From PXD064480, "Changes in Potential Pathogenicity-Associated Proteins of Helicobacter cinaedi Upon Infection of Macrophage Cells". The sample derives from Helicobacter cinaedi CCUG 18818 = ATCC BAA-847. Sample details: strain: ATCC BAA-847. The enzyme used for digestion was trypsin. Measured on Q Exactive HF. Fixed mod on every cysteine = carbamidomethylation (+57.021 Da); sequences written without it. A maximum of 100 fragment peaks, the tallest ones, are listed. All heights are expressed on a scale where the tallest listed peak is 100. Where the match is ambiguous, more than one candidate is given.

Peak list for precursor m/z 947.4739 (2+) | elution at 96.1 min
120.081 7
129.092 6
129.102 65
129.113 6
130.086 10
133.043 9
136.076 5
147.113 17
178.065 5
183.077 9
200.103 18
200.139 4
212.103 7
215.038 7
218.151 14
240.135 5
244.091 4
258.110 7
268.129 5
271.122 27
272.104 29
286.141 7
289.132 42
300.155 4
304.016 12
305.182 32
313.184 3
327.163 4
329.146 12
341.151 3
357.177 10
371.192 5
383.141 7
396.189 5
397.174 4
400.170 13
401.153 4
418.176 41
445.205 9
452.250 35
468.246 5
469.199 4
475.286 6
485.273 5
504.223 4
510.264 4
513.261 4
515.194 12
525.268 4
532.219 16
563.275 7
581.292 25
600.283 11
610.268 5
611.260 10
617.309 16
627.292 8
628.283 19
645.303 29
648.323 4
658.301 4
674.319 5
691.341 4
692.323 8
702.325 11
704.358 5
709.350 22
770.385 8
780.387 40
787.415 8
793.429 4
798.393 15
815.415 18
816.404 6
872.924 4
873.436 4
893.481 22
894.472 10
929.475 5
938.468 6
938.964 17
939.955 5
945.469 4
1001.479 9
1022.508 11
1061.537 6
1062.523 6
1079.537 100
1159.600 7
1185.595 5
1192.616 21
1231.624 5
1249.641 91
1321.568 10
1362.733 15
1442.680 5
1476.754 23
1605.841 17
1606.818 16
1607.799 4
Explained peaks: [(147.113, "y1 +K"), (218.151, "y2 +A"), (305.182, "y3 +S"), (452.250, "y4 +F"), (581.292, "y5 +E"), (709.350, "y6 +Q"), (780.387, "y7 +A"), (893.481, "y8 +I"), (1022.508, "y9 +E"), (1079.537, "y10 +G"), (1192.616, "y11 +I"), (1249.641, "y12 +G"), (1362.733, "y13 +L"), (1476.754, "y14 +N"), (289.132, "b2 +CK"), (418.176, "b3 +E"), (532.219, "b4 +N"), (645.303, "b5 +L"), (702.325, "b6 +G"), (815.415, "b7 +I"), (1001.479, "b9 +GE"), (1185.595, "b11 +IA"), (1442.680, "b13 +QE"), (129.102, "y1-H2O"), (130.086, "y1-NH3"), (200.139, "y2-H2O"), (563.275, "y5-H2O"), (691.341, "y6-H2O"), (692.323, "y6-NH3"), (1061.537, "y10-H2O"), (1062.523, "y10-NH3"), (1231.624, "y12-H2O"), (271.122, "b2-H2O"), (272.104, "b2-NH3"), (400.170, "b3-H2O"), (401.153, "b3-NH3"), (515.194, "b4-NH3"), (627.292, "b5-H2O"), (628.283, "b5-NH3"), (798.393, "b7-NH3"), (648.323, "b12-H2O(2+)"), (133.043, "a1"), (504.223, "a4"), (617.309, "a5"), (787.415, "a7"), (938.468, "precursor-H2O(2+)"), (938.964, "precursor-NH3(2+)"), (200.103, "internal AQ"), (244.091, "internal EN"), (258.110, "internal QE"), (300.155, "internal IGE"), (329.146, "internal AQE"), (357.177, "internal ENL"), (371.192, "internal GEIA"), (485.273, "internal KENL"), (120.081, "F immonium")]
Candidate: CKENLGIGEIAQEFSAK
Chance of being right: 99%
Modifications: only the fixed ones
Chemical formula: C81H132N22O28S
Theoretical neutral mass: 1892.9302 Da
Precursor error: +1.6 ppm
Intensity explained: 79%
Bonds covered: 15 of 16
Source protein: Isoleucine--tRNA ligase (ileS, A0AAI8MPZ0)
Taxon: Helicobacter cinaedi
Precursor neutral mass: 1892.933 Da
Order not fixed by the main ion series: C1-K2